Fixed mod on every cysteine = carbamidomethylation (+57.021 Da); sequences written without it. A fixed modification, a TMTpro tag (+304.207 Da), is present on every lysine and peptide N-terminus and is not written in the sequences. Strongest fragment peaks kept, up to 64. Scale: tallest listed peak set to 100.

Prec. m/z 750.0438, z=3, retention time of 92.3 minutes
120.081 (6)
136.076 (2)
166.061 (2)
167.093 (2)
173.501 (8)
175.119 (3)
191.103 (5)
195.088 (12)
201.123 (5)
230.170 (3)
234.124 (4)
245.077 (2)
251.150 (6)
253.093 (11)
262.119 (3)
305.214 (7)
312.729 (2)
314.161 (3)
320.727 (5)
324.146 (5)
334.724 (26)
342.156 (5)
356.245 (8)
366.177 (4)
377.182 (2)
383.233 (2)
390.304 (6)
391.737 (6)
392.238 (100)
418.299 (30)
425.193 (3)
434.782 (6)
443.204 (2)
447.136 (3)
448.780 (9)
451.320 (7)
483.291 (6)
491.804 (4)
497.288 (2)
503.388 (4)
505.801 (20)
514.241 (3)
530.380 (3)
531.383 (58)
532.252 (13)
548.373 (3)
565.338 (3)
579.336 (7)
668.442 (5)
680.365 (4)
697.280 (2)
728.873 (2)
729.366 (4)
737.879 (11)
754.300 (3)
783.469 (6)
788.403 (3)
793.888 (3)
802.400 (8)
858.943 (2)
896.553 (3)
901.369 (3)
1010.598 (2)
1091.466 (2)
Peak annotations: 191.103 (y2), 532.252 (y5), 1091.466 (y10), 418.299 (b1), 531.383 (b2), 668.442 (b3), 334.724 (b3²⁺), 783.469 (b4), 392.238 (b4²⁺), 896.553 (b5), 448.780 (b5²⁺), 1010.598 (b6), 505.801 (b6²⁺), 579.336 (b7²⁺), 680.365 (b9²⁺), 737.879 (b10²⁺), 802.400 (b11²⁺), 858.943 (b12²⁺), 377.182 (y4-H2O), 514.241 (y5-H2O), 383.233 (b4-H2O²⁺), 497.288 (b6-NH3²⁺), 728.873 (b10-H2O²⁺), 729.366 (b10-NH3²⁺), 793.888 (b11-NH3²⁺), 390.304 (a1), 503.388 (a2), 167.093 (internal HG-CO), 195.088 (internal HG), 234.124 (internal NF-CO), 245.077 (internal DE), 251.150 (internal LH), 253.093 (internal HD), 262.119 (internal NF), 342.156 (internal HGF), 366.177 (internal LHD), 443.204 (internal HGFT), 447.136 (internal SDDE), 120.081 (F immonium), 305.214 (intact tag)
Shortlist:
* LLHDLNFSDDEIHGFTA (very strong, 99%)
Mass error: -1.6 ppm
Intensity explained: 81%
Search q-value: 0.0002
From protein: Cytochrome b5 reductase 4 (Cyb5r4, Q68EJ0)
Protein positions: 504-520
Taxon: Rattus norvegicus
Residues the ladder does not order: S8-D9, H13-F15, T16-A17

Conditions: The sample was obtained from Rattus norvegicus. Recorded for this sample: material: whole brain. The proteins had been digested by trypsin. The peptide ions were fragmented by HCD; the mass spectrometer was Orbitrap Fusion.